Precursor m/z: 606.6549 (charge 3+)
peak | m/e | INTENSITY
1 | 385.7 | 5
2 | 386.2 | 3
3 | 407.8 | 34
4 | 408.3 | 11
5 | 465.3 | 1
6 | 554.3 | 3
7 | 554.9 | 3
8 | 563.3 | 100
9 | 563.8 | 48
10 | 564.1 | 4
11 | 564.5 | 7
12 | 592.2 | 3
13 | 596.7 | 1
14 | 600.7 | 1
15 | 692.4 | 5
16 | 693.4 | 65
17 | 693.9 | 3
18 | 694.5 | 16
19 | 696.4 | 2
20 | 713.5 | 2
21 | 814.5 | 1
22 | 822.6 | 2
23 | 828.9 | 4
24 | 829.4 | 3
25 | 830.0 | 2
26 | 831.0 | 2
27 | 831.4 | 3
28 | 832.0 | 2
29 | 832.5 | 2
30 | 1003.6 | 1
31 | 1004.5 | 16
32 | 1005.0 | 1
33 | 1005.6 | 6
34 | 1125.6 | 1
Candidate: [TMTpro]-C[Carbamidomethyl]LDPVDTPSPTRR
Conf.: fairly high, 90%
Modified residues: a TMTpro tag on the N-terminus and carbamidomethylation on C1
Calculated mass: 1816.9426 Da
Matched intensity: 63%
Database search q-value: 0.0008
Observed mass: 1816.943 Da
Ion assignments:
y6+	713.5
y7+	814.5
y7++	407.8
y10+	1125.6
y10++	563.3
b3+	693.4
b6+	1004.5
b10++	693.9
b12++	822.6
y10-H2O++	554.3

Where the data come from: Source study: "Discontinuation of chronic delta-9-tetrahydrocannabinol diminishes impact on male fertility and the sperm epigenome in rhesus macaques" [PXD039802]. Source organism: Macaca mulatta. Enzyme used for proteolysis: trypsin. Instrument = Orbitrap Fusion. MS2 resolution: low (0.5 m/z tolerance).